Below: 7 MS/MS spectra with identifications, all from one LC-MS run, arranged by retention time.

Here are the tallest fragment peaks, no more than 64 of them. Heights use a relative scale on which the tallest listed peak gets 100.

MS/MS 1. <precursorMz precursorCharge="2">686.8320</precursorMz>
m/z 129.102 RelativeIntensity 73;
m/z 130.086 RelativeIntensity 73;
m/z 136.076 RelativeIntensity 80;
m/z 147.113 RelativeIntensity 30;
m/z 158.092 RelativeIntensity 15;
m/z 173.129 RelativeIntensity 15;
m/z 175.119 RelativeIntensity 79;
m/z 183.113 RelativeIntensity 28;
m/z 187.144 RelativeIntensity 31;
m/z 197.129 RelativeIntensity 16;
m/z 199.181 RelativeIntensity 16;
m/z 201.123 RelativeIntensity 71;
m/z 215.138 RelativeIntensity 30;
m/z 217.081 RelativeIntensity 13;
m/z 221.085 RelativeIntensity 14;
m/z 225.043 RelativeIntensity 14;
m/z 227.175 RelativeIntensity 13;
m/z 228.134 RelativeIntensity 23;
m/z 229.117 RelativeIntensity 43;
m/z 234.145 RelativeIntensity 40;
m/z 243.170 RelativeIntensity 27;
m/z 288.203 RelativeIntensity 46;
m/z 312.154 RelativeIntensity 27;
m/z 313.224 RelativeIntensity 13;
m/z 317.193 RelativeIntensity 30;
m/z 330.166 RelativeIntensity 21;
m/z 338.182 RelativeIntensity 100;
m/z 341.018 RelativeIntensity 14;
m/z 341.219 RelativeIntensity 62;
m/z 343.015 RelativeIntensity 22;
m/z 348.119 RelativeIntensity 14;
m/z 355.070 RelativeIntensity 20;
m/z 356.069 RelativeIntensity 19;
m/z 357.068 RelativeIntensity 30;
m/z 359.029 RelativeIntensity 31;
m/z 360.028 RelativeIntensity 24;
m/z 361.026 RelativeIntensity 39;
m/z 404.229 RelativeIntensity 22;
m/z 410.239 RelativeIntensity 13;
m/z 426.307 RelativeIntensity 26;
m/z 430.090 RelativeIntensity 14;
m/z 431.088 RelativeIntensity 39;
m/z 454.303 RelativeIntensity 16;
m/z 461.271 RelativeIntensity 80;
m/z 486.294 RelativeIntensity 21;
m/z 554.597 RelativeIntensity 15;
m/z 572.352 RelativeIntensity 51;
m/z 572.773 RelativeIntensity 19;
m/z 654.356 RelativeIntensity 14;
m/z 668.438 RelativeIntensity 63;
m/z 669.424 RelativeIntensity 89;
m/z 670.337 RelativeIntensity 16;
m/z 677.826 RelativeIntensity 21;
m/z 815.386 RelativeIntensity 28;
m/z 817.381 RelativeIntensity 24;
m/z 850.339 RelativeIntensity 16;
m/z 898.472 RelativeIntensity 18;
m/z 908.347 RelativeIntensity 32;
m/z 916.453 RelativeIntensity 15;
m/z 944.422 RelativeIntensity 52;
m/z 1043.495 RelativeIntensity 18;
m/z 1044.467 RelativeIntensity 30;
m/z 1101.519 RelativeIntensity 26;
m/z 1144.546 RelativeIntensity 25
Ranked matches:
* EVTVEC[+58.0055]HIAGTR: 90%
From protein: Sodium/potassium-transporting ATPase subunit beta-3 (Atp1b3, P97370); Location: 244-255
Identified fragments:
m/z 158.092: y1-NH3
m/z 175.119: y1
m/z 201.123: a2
m/z 229.117: b2
m/z 312.154: b3-H2O
m/z 330.166: b3
m/z 404.229: y4
m/z 572.773: y10²⁺
m/z 654.356: y6
m/z 677.826: precursor-H2O²⁺
m/z 815.386: y7
m/z 944.422: y8
m/z 1043.495: y9
m/z 1144.546: y10

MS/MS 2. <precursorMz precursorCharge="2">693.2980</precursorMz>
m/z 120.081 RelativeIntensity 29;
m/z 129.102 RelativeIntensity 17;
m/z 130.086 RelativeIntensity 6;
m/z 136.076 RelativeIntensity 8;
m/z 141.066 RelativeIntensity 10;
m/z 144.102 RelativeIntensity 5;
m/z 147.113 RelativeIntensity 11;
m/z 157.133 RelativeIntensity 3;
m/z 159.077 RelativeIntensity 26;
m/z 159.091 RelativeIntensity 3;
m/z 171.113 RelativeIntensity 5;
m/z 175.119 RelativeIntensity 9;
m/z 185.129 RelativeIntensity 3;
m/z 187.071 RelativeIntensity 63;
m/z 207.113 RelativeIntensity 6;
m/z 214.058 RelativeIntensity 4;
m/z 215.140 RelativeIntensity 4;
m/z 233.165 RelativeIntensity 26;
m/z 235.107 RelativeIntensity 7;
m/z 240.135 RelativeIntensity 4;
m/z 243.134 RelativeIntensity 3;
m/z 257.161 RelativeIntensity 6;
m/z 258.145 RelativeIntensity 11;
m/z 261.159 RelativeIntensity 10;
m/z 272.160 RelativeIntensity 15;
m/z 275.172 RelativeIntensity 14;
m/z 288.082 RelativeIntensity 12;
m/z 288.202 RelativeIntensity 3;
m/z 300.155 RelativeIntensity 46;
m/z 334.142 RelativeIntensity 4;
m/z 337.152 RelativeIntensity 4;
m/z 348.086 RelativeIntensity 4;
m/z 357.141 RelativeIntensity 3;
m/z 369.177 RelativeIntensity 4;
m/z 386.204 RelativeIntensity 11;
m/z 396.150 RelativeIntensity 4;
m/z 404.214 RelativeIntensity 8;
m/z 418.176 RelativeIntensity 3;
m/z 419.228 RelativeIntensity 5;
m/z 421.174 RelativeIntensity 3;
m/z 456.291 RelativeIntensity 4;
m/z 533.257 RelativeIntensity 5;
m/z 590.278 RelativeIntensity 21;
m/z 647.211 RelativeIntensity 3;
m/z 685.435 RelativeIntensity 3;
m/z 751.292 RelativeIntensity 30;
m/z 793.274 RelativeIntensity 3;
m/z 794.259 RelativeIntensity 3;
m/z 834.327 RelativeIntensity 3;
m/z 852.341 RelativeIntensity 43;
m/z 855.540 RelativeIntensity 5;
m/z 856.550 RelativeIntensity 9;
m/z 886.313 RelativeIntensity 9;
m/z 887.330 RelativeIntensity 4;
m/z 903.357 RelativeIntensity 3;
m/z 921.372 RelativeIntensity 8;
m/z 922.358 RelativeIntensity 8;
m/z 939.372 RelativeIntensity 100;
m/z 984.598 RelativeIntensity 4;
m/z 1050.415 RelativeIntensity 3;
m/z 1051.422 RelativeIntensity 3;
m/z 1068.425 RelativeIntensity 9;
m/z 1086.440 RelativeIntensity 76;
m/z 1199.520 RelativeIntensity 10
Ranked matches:
* GEIFSTC[+58.0055]GEEQK: 90%
From protein: Microtubule-actin cross-linking factor 1, isoforms 6/7 (Macf1, Q69ZZ9); Location: 1658-1669
Identified fragments:
m/z 120.081: Imm-F
m/z 129.102: y1-H2O
m/z 130.086: y1-NH3
m/z 147.113: y1
m/z 159.077: a2
m/z 187.071: b2
m/z 207.113: int. FS-CO
m/z 215.140: int. EI-CO
m/z 233.165: int. IF-CO
m/z 235.107: int. FS
m/z 243.134: int. EI
m/z 257.161: y2-H2O
m/z 258.145: y2-NH3
m/z 261.159: int. IF
m/z 272.160: a3
m/z 275.172: y2
m/z 300.155: b3
m/z 348.086: int. C[+58.0055]GE
m/z 386.204: y3-H2O
m/z 404.214: y3
m/z 533.257: y4
m/z 590.278: y5
m/z 751.292: y6
m/z 834.327: y7-H2O
m/z 852.341: y7
m/z 939.372: y8
m/z 1068.425: y9-H2O
m/z 1086.440: y9
m/z 1199.520: y10

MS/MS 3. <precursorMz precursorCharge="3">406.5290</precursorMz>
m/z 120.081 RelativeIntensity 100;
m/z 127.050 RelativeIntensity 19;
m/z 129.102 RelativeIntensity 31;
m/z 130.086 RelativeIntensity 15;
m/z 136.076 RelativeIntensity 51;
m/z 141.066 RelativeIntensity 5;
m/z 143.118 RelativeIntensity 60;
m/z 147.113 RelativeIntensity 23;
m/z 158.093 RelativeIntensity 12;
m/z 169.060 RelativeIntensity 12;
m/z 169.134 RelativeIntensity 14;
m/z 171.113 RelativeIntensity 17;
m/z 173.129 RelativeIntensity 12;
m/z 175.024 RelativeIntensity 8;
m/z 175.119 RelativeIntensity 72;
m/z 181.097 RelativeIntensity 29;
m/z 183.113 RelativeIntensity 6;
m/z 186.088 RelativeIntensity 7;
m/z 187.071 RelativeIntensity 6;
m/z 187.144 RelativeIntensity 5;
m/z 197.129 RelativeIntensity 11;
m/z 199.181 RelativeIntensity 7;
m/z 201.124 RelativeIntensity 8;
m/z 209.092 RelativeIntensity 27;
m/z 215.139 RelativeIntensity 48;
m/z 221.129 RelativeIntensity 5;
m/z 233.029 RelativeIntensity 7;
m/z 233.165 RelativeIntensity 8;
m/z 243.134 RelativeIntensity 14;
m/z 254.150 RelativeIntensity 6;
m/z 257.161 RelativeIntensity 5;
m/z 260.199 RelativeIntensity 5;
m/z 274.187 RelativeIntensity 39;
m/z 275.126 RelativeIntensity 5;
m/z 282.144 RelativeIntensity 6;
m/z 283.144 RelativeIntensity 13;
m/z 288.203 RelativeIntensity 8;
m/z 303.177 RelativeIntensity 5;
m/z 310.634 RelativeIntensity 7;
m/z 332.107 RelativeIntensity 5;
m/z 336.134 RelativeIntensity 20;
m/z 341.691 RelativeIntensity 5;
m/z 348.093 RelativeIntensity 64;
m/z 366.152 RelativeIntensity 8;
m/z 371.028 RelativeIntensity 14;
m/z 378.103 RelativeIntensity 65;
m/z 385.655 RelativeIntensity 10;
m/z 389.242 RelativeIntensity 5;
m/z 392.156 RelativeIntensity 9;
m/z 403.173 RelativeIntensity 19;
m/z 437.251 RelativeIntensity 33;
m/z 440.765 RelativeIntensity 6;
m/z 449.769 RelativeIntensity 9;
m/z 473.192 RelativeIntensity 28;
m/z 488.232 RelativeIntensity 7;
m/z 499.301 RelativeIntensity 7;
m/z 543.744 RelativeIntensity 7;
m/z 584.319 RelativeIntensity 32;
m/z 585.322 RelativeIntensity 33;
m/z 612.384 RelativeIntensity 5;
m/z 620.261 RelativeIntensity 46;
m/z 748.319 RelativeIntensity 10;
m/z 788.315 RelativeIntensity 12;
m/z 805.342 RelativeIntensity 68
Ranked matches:
* LEGIGQFHC[+58.0055]R: 90%
From protein: Microtubule-actin cross-linking factor 1, isoforms 1/2/3/4 (Macf1, Q9QXZ0); Location: 5082-5091
Identified fragments:
m/z 120.081: Imm-F
m/z 158.093: y1-NH3
m/z 175.119: y1
m/z 215.139: a2
m/z 243.134: b2
m/z 282.144: b3-H2O
m/z 310.634: y4²⁺
m/z 336.134: y2
m/z 366.152: y5-NH3²⁺
m/z 403.173: y6²⁺
m/z 473.192: y3
m/z 488.232: y8²⁺
m/z 543.744: y9-H2O²⁺
m/z 620.261: y4
m/z 748.319: y5
m/z 788.315: y6-NH3
m/z 805.342: y6

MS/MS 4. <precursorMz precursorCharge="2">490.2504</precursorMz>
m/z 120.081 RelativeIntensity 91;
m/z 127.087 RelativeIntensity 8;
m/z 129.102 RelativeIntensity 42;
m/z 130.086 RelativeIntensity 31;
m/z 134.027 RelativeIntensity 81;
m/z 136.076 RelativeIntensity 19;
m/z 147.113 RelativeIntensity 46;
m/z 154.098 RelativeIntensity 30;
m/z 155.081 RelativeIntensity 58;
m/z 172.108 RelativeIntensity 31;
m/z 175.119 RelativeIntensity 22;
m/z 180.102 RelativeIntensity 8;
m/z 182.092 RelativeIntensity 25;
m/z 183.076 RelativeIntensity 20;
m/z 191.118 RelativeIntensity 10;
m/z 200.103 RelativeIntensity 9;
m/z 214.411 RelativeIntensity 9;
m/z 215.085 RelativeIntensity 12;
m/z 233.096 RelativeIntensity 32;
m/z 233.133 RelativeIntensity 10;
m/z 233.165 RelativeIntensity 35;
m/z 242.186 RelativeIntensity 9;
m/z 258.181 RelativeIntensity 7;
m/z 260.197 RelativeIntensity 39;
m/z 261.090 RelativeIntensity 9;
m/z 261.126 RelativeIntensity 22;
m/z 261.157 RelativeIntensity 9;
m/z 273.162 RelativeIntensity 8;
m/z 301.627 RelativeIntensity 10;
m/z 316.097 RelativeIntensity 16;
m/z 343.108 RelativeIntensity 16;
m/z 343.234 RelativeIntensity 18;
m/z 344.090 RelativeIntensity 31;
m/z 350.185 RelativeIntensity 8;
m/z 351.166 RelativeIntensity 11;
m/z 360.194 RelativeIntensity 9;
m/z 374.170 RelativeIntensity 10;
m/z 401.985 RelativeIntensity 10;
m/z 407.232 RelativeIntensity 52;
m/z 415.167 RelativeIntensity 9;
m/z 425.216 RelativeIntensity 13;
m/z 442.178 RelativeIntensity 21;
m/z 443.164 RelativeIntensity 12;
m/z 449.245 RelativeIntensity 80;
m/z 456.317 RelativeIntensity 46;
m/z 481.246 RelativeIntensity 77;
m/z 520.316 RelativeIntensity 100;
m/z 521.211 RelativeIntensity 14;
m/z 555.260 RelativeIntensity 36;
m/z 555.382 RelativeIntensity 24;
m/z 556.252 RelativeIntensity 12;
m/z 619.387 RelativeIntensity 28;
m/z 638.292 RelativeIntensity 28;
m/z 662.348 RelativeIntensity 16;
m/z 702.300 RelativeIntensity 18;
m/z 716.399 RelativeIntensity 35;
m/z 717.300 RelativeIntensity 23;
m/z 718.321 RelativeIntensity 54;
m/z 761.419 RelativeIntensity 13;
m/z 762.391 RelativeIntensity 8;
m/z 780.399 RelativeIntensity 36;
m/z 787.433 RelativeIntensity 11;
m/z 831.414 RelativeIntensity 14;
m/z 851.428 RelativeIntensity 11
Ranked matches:
* QAC[+58.0055]VLM[+15.9949]IK: 90%
From protein: Myosin-9 (Myh9, Q8VDD5); Location: 738-745
Identified fragments:
m/z 129.102: y1-H2O
m/z 130.086: y1-NH3
m/z 147.113: y1
m/z 172.108: a2
m/z 182.092: b2-H2O
m/z 183.076: b2-NH3
m/z 200.103: b2
m/z 242.186: y2-H2O
m/z 260.197: y2
m/z 343.108: b3-H2O
m/z 343.234: y3-CH4SO
m/z 344.090: b3-NH3
m/z 360.194: int. VLM[+15.9949]
m/z 407.232: y3
m/z 442.178: b4-H2O
m/z 443.164: b4-NH3
m/z 456.317: y4-CH4SO
m/z 481.246: precursor-H2O²⁺
m/z 520.316: y4
m/z 521.211: int. C[+58.0055]VLM[+15.9949]
m/z 555.260: b5-H2O
m/z 619.387: y5
m/z 702.300: b6-H2O
m/z 716.399: y6-CH4SO
m/z 780.399: y6
m/z 787.433: y7-CH4SO
m/z 851.428: y7

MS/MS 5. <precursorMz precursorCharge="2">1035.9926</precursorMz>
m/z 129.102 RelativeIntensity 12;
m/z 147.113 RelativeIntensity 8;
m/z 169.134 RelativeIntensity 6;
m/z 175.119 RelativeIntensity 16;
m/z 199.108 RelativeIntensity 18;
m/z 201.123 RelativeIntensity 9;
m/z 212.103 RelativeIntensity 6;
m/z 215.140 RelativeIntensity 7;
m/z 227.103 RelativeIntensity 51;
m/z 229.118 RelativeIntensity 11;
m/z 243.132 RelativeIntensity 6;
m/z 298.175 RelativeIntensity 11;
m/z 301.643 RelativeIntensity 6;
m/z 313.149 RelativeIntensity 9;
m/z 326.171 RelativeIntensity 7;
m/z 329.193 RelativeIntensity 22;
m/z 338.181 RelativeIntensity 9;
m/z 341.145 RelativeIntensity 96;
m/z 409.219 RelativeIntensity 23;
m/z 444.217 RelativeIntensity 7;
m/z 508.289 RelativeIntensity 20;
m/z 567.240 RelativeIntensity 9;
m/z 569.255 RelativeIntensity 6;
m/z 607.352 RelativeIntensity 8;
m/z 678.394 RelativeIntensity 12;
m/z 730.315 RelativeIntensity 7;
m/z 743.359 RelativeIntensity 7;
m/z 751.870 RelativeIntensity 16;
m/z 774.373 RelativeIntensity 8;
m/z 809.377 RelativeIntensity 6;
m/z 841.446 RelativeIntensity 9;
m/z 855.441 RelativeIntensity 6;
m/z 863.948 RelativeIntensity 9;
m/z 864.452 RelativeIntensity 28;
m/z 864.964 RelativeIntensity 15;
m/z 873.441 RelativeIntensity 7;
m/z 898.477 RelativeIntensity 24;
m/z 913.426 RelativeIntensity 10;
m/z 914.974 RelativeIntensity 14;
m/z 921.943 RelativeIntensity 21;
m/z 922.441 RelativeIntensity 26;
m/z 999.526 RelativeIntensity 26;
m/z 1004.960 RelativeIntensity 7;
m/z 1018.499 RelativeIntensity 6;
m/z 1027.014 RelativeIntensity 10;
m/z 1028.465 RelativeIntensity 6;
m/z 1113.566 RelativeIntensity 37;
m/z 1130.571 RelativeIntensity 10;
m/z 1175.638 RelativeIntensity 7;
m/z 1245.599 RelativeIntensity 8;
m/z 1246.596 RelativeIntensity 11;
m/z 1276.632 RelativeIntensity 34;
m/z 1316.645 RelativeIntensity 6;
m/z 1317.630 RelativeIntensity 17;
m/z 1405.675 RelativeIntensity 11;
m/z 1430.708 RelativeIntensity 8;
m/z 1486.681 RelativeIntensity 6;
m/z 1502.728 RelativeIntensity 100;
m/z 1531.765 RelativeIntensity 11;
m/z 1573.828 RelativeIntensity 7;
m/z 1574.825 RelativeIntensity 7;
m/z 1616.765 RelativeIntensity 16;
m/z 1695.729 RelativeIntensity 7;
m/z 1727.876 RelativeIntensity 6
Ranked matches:
* VEPENPEYNTGYAVVAYR: 99%
Modified residues: none; Precursor error: +0.6 ppm; From protein: Antiviral innate immune response effector IFIT1 (Ifit1, Q64282); Location: 167-184
Identified fragments:
m/z 175.119: y1
m/z 199.108: int. EP-CO
m/z 201.123: a2
m/z 212.103: int. NP
m/z 227.103: int. EP
m/z 229.118: b2
m/z 298.175: a3
m/z 326.171: b3
m/z 338.181: y2
m/z 341.145: int. PEN
m/z 409.219: y3
m/z 508.289: y4
m/z 567.240: int. PENPE
m/z 569.255: b5
m/z 607.352: y5
m/z 678.394: y6
m/z 743.359: y13-NH3²⁺
m/z 751.870: y13²⁺
m/z 898.477: y8
m/z 913.426: y16-NH3²⁺
m/z 921.943: y16²⁺
m/z 922.441: y16²⁺ 13C
m/z 999.526: y9
m/z 1113.566: y10
m/z 1276.632: y11
m/z 1405.675: y12
m/z 1502.728: y13
m/z 1616.765: y14

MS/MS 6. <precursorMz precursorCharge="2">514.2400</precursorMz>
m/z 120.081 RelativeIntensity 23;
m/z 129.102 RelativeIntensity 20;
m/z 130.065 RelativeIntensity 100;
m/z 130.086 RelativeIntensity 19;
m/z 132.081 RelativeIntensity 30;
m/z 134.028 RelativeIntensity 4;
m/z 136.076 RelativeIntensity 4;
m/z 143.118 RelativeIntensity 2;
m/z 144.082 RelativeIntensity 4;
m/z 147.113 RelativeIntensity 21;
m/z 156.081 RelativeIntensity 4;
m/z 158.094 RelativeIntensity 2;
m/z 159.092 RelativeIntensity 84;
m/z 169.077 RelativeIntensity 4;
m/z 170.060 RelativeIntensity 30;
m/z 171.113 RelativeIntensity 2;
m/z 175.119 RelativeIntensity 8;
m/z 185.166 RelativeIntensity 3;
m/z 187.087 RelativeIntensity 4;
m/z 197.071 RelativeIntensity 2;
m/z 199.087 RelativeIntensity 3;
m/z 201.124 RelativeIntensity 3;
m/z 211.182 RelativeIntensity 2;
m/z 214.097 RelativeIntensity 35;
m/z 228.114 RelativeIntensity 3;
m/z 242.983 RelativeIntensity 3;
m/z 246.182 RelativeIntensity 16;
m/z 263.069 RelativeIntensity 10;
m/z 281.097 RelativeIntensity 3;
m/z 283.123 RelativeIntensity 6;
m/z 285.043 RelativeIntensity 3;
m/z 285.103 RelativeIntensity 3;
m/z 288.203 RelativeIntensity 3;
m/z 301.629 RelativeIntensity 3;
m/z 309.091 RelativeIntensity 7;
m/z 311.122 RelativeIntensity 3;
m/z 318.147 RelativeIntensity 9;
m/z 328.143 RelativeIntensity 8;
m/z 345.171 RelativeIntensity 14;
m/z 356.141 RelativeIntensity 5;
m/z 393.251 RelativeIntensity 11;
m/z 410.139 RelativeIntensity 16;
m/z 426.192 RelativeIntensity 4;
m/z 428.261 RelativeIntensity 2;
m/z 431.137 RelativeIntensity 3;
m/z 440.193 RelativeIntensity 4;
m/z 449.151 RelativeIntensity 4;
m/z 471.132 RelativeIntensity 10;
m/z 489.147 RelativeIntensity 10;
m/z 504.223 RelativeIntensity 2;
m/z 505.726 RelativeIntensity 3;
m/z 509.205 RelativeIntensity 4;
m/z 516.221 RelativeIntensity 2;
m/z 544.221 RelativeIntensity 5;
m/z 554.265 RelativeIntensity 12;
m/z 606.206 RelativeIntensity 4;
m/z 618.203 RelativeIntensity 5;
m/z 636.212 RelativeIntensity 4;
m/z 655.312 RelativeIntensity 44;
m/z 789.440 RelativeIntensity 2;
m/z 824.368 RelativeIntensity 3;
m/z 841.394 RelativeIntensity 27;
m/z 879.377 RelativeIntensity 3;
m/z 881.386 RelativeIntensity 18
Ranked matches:
* WWTC[+58.0055]FVK: 90%
From protein: Actin-related protein 2/3 complex subunit 3 (Arpc3, Q9JM76); Location: 159-165
Identified fragments:
m/z 120.081: Imm-F
m/z 129.102: y1-H2O
m/z 130.086: y1-NH3
m/z 147.113: y1
m/z 159.092: Imm-W
m/z 246.182: y2
m/z 345.171: a2
m/z 393.251: y3
m/z 410.139: int. TC[+58.0055]F
m/z 431.137: int. WTC[+58.0055]-H2O
m/z 449.151: int. WTC[+58.0055]
m/z 505.726: precursor-NH3²⁺
m/z 509.205: int. TC[+58.0055]FV
m/z 554.265: y4
m/z 655.312: y5
m/z 824.368: y6-NH3
m/z 841.394: y6

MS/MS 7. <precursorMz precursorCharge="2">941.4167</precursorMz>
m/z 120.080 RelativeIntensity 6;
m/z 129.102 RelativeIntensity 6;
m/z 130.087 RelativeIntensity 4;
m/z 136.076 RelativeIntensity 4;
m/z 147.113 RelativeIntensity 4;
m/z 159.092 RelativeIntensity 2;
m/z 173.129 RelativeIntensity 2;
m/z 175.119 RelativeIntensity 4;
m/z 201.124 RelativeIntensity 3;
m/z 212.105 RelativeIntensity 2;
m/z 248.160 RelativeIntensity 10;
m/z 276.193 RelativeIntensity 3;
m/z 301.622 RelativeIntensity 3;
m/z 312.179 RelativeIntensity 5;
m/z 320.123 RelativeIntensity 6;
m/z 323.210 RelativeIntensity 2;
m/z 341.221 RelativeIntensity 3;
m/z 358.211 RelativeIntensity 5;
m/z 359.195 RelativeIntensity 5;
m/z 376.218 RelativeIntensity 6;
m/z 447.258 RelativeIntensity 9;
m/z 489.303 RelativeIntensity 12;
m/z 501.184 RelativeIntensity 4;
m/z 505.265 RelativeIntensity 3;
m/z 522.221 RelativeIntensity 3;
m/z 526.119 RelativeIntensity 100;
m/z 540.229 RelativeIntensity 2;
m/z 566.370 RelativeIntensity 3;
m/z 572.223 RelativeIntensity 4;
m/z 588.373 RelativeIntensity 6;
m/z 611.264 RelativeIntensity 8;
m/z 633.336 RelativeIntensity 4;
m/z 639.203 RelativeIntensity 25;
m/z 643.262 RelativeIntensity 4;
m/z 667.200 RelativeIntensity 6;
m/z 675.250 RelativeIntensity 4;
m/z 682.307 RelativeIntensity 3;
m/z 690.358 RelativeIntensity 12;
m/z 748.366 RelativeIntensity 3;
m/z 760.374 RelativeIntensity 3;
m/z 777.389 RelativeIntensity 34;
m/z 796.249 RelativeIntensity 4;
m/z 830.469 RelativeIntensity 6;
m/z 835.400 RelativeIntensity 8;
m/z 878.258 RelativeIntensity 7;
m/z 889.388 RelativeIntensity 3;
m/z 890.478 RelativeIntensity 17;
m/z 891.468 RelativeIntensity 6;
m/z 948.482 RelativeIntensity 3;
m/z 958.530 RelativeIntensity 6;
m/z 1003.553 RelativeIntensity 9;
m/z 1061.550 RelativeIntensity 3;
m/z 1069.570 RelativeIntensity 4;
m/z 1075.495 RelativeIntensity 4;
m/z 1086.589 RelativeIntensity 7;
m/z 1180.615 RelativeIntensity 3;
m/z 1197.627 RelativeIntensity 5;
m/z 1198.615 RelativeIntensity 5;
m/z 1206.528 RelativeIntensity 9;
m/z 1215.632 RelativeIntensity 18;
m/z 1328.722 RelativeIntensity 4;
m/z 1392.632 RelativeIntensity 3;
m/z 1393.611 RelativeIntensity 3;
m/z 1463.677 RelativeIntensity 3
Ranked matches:
* GFDVASVMSVTLSC[+58.0055]DHR: 90%
From protein: Dihydrolipoyllysine-residue acetyltransferase component of pyruvate dehydrogenase complex, mitochondrial (Dlat, Q8BMF4); Location: 600-616
Identified fragments:
m/z 120.080: Imm-F
m/z 175.119: y1
m/z 312.179: y2
m/z 320.123: b3
m/z 675.250: y5
m/z 889.388: y7
m/z 1075.495: y9
m/z 1206.528: y10
m/z 1392.632: y12
m/z 1463.677: y13

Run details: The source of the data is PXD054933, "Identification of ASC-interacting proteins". Material from Mus musculus was analysed. Immunoprecipitation-mass spectrometry with an anti-ASC antibody was used to find proteins that interact with ASC during NLRP3 inflammasome stimulation. Wild-type and Asc knockout mouse bone marrow-derived macrophages were stimulated with LPS and ATP. The knockout IP serves as the background control. BMDMs primed with LPS (500 ng/mL, 4 h) then ATP (5 mM, 20 min); lysates immunoprecipitated with anti-ASC antibody; LC-MS/MS on Q Exactive HF. Recorded for this sample: material: bone marrow-derived macrophages; genotype: Asc knockout; treatment: LPS plus ATP; dose: LPS 500 ng/mL, ATP 5 mM; extract: anti-ASC immunoprecipitation. The enzyme used for digestion was trypsin. MS/MS on Q Exactive HF, fragmentation by HCD.